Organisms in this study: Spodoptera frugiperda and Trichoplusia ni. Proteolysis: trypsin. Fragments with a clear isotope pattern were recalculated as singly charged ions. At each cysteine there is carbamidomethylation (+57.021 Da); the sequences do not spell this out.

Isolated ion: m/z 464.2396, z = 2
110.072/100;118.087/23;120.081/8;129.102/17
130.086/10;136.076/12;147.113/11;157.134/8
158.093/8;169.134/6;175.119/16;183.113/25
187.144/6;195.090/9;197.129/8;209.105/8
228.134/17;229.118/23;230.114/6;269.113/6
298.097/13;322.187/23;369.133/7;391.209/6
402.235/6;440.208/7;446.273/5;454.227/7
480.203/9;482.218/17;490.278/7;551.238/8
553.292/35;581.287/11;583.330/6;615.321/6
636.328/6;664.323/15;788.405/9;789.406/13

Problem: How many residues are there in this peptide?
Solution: 8 amino acid residues.

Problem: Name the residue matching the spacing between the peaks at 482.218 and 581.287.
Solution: With a residue mass of 99.068, valine (V) matches the gap of 99.069.

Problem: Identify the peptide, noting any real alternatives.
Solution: LAHCVTQV
ID confidence: probable, 95%

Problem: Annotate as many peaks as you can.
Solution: {"118.087": "y1", "322.187": "b3", "482.218": "b4", "581.287": "b5", "228.134": "y2-H2O", "229.118": "y2-NH3", "664.323": "b6-H2O", "157.134": "a2", "454.227": "a4", "553.292": "a5", "209.105": "internal AH", "230.114": "internal TQ", "298.097": "internal HC", "369.133": "internal AHC", "110.072": "immonium H"}

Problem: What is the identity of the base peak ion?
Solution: The peak at m/z 110.072 is assigned to immonium H, which represents the immonium ion of histidine.

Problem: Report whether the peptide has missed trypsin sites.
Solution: None were missed.

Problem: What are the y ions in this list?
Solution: y1.